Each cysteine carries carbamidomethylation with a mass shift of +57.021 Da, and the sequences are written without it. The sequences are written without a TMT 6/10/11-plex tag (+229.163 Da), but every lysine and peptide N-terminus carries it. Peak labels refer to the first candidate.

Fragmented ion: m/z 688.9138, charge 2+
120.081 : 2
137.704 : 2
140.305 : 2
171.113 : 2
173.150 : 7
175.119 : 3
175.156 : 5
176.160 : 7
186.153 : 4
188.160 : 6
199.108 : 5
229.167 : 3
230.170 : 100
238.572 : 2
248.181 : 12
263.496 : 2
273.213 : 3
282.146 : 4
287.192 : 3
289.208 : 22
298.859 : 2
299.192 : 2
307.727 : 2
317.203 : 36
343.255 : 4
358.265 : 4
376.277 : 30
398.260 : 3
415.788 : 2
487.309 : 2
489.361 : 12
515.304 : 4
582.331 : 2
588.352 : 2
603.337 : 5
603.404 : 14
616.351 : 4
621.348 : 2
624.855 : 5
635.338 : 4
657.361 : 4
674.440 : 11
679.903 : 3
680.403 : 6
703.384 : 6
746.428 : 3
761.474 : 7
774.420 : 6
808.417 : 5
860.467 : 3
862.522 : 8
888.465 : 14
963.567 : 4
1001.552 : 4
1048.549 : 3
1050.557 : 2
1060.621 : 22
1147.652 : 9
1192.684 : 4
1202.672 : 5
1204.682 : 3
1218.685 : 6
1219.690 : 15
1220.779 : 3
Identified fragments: 376.28 y1, 489.36 y2, 603.40 y3, 674.44 y4, 761.47 y5, 862.52 y6, 963.57 y7, 1060.62 y8, 317.20 b1, 515.30 b3, 616.35 b4, 703.38 b5, 774.42 b6, 888.47 b7, 1001.55 b8, 358.27 y1-H2O, 289.21 a1, 487.31 a3, 746.43 a6, 860.47 a7, 679.90 precursor-H2O++, 680.40 precursor-NH3++, 171.11 PT-CO internal, 199.11 PT internal, 230.17 tag ion
Hits:
* SPTTSANLK | 99%
Formula: C54[13C]8H107N13[15N]2O19; Error: +3.9 ppm; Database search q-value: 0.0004; Protein's organism: Mus musculus; Precursor neutral mass: 1375.813 Da; Order not shown by the fragments: none

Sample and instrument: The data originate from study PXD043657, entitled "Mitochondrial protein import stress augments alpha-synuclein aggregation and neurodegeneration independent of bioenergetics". The sample analysed here came from Mus musculus. Experimental condition: material: spinal cord, Triton X-100 insoluble fraction; extract: 0.5% Triton X-100 insoluble fraction. Proteins were proteolysed with trypsin. The instrument used was Orbitrap Fusion Lumos.